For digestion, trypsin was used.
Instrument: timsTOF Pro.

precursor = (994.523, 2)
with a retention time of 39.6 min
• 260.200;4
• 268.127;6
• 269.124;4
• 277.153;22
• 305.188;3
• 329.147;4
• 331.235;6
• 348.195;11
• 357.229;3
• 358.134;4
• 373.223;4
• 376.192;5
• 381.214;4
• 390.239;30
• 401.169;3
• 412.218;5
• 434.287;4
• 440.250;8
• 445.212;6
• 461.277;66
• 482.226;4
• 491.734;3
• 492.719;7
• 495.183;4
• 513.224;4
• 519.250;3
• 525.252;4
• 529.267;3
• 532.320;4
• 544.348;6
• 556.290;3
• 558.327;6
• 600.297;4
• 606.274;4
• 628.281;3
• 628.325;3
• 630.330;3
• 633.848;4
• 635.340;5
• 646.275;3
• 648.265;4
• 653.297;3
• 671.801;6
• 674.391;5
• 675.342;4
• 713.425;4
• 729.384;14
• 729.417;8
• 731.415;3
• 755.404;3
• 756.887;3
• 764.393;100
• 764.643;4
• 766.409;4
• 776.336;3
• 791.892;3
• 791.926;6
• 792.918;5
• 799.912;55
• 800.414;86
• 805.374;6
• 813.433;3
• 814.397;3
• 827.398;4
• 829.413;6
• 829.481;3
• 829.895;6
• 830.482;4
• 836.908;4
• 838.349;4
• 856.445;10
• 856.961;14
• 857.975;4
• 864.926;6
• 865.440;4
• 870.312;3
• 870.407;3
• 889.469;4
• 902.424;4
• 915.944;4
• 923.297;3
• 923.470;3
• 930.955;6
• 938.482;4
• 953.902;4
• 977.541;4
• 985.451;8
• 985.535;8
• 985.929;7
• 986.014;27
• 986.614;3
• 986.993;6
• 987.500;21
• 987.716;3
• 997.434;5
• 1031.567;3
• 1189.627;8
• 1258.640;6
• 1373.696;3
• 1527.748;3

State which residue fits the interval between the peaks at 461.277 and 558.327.
The distance between the peaks is 97.050, which fits the residue mass of proline (P), 97.053.

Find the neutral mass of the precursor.
It is 1987.031 Da, since (m/z − 1.00728) × 2 gives that value.

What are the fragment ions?
y2 at 260.200, y3 at 331.235, y5 at 544.348, y8 at 829.481, y13^2 at 630.330, y14 at 1373.696, y16 at 1527.748, y16^2 at 764.393, y17^2 at 799.912, y18^2 at 856.445, b2 at 277.153, b3 at 390.239, b4 at 461.277, b5 at 558.327, b7 at 729.384, b13 at 1258.640, parent-H2O^2 at 985.535, parent-NH3^2 at 986.014, internal-PGN at 269.124, y17^2 iso1 at 800.414, y8 iso1 at 830.482

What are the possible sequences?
{"LYIAPGNAGTSNVGENVAIK": "99%"}

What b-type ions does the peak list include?
b2, b3, b4, b5, b7 and b13.

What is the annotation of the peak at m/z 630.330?
The ion y13^2 gives the peak at m/z 630.330; it corresponds to the last 13 residues (AGTSNVGENVAIK), charge 2+.

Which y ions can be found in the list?
y2, y3, y5, y8, y13, y14, y16, y17 and y18.

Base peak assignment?
Ion y16^2 is the peak at m/z 764.393: the last 16 residues (PGNAGTSNVGENVAIK), charge 2+.